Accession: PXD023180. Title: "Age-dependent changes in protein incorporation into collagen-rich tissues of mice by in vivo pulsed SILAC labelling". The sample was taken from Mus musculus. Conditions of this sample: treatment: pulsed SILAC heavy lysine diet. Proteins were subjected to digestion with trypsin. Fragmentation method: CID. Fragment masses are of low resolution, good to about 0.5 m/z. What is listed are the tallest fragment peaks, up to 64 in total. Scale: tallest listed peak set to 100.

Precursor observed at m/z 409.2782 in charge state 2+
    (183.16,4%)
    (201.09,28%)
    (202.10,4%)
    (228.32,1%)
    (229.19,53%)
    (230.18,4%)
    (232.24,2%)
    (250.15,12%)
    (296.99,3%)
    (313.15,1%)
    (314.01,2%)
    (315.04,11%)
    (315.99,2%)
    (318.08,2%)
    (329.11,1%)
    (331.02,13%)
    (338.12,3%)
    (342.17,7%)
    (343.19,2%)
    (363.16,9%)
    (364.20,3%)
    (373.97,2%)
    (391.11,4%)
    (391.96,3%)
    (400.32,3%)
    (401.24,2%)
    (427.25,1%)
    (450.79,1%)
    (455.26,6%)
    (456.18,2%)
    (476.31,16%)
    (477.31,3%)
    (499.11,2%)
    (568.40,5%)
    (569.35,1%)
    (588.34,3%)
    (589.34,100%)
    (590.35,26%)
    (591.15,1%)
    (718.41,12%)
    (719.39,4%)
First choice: VELLLPK[Label:13C(6)]
How sure: 50%
Close rivals: VEILIPK[Label:13C(6)], probability 50%
Leucine and isoleucine cannot be told apart here.
Fragment annotation (top candidate): a2+ 201.09 | b2+ 229.19 | y2+ 250.15 | b3+ 342.17 | y3+ 363.16 | y3+ isotope 364.20 | parent-H2O++ 400.32 | b4+ 455.26 | b4+ isotope 456.18 | y4+ 476.31 | y4+ isotope 477.31 | b5+ 568.40 | b5+ isotope 569.35 | y5+ 589.34 | y5+ isotope 590.35 | y6+ 718.41 | y6+ isotope 719.39